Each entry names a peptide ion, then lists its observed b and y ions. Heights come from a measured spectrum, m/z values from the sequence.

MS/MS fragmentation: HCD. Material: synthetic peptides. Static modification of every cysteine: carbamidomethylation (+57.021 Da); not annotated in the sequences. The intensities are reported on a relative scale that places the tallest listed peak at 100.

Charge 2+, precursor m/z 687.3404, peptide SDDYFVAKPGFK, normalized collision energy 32
147.113 (5) (y1) | 203.066 (19) (b2) | 294.181 (5) (y2) | 318.093 (85) (b3) | 351.203 (4) (y3)
373.732 (2) (y7^2+) | 447.266 (9) (y8^2+) | 448.255 (100) (y4) | 481.157 (18) (b4) | 528.797 (8) (y9^2+)
576.350 (20) (y5) | 586.311 (8) (y10^2+) | 628.225 (12) (b5) | 643.824 (3) (y11^2+) | 647.388 (48) (y6)
727.293 (3) (b6) | 746.456 (51) (y7) | 893.524 (43) (y8) | 1056.588 (6) (y9) | 1171.615 (4) (y10)

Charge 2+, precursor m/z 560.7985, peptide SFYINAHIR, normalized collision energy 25
175.119 (11) (y1) | 235.108 (51) (b2) | 288.203 (9) (y2) | 305.675 (2) (y5^2+) | 362.217 (11) (y6^2+)
398.171 (52) (b3) | 425.262 (14) (y3) | 443.748 (100) (y7^2+) | 496.299 (23) (y4) | 511.255 (6) (b4)
517.283 (17) (y8^2+) | 610.342 (96) (y5) | 696.335 (2) (b6) | 723.426 (79) (y6) | 833.394 (5) (b7)
886.489 (96) (y7) | 946.478 (6) (b8)

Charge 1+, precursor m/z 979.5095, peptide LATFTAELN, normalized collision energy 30
133.061 (28) (y1) | 185.128 (53) (b2) | 246.145 (70) (y2) | 286.176 (98) (b3) | 433.245 (30) (b4)
534.292 (74) (b5) | 547.272 (21) (y5) | 605.329 (70) (b6) | 734.372 (100) (b7) | 847.456 (26) (b8)

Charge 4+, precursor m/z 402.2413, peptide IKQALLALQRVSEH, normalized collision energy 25
156.077 (20) (y1) | 221.145 (1) (b4^2+) | 277.687 (5) (b5^2+) | 285.119 (2) (y2) | 290.159 (1) (y7^3+)
313.838 (2) (y8^3+) | 314.164 (1) (y5^2+) | 334.229 (2) (b6^2+) | 351.533 (5) (y9^3+) | 370.245 (2) (b3)
372.151 (2) (y3) | 378.193 (11) (y6^2+) | 434.735 (36) (y7^2+) | 441.282 (14) (b4) | 470.254 (100) (y8^2+)
498.291 (12) (y13^3+) | 526.796 (54) (y9^2+) | 554.366 (15) (b5) | 583.338 (2) (y10^2+) | 627.321 (1) (y5)
667.450 (2) (b6) | 755.379 (3) (y6) | 868.464 (1) (y7)

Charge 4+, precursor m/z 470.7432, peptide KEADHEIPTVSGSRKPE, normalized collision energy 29
148.060 (2) (y1) | 245.113 (5) (y2) | 291.138 (8) (b5^2+) | 353.193 (18) (y10^3+) | 355.659 (31) (b6^2+)
380.701 (5) (y7^2+) | 403.203 (1) (b11^3+) | 412.201 (13) (b7^2+) | 430.235 (5) (y8^2+) | 444.209 (2) (b4)
479.588 (2) (y13^3+) | 480.759 (8) (y9^2+) | 511.251 (3) (b9^2+) | 529.285 (100) (y10^2+) | 541.609 (5) (y15^3+)
581.268 (6) (b5) | 584.623 (10) (y16^3+) | 585.828 (10) (y11^2+) | 650.349 (4) (y12^2+) | 673.363 (5) (y6)
710.310 (11) (b6) | 760.395 (13) (y7) | 823.394 (3) (b7) | 859.463 (6) (y8) | 960.511 (3) (y9)

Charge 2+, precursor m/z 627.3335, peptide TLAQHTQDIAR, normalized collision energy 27
175.119 (11) (y1) | 215.139 (40) (b2) | 246.156 (7) (y2) | 286.176 (26) (b3) | 359.240 (32) (y3)
414.235 (9) (b4) | 420.720 (33) (y7^2+) | 474.267 (7) (y4) | 484.749 (16) (y8^2+) | 520.268 (100) (y9^2+)
551.294 (15) (b5) | 576.810 (20) (y10^2+) | 602.326 (18) (y5) | 652.341 (9) (b6) | 703.373 (59) (y6)
780.400 (2) (b7) | 840.432 (69) (y7) | 895.427 (19) (b8) | 968.491 (18) (y8) | 1008.511 (5) (b9)
1039.528 (36) (y9) | 1079.548 (4) (b10)

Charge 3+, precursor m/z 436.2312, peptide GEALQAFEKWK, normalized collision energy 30
147.113 (26) (y1) | 187.071 (100) (b2) | 258.108 (17) (b3) | 333.192 (32) (y2) | 369.203 (10) (y5^2+)
371.193 (1) (b4) | 404.721 (14) (y6^2+) | 461.287 (19) (y3) | 468.751 (32) (y7^2+) | 525.293 (35) (y8^2+)
560.811 (44) (y9^2+) | 590.330 (25) (y4) | 737.398 (46) (y5) | 808.435 (90) (y6) | 936.494 (33) (y7)

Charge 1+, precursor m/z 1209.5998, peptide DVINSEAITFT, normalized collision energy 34
215.103 (100) (b2) | 267.134 (15) (y2) | 328.187 (92) (b3) | 368.182 (4) (y3) | 442.230 (72) (b4)
529.262 (55) (b5) | 658.304 (35) (b6) | 729.341 (70) (b7) | 842.425 (7) (b8) | 943.473 (3) (b9)
1094.573 (3) (y10)

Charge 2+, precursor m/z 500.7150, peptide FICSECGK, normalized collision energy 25
204.134 (1) (y2) | 261.160 (19) (b2) | 364.165 (3) (y3) | 370.639 (11) (y6^2+) | 421.190 (5) (b3)
427.181 (8) (y7^2+) | 493.208 (2) (y4) | 580.240 (16) (y5) | 740.270 (100) (y6) | 853.354 (6) (y7)

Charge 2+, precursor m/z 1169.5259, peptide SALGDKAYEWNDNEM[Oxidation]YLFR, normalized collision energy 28
159.076 (2) (b2) | 175.119 (25) (y1) | 272.160 (4) (b3) | 322.187 (25) (y2) | 329.182 (5) (b4)
435.271 (18) (y3) | 444.209 (34) (b5) | 572.304 (38) (b6) | 598.335 (12) (y4) | 643.341 (100) (b7)
745.370 (19) (y5) | 806.404 (72) (b8) | 874.413 (6) (y6) | 935.447 (69) (b9) | 947.925 (81) (y14^2+)
988.456 (71) (y7) | 1005.439 (15) (y15^2+) | 1033.949 (47) (y16^2+) | 1090.491 (41) (y17^2+) | 1103.483 (25) (y8)
1121.526 (34) (b10) | 1126.010 (6) (y18^2+) | 1217.526 (53) (y9) | 1235.569 (12) (b11) | 1350.596 (45) (b12)
1403.605 (58) (y10) | 1532.647 (36) (y11) | 1593.682 (4) (b14) | 1695.711 (32) (y12) | 1766.748 (18) (y13)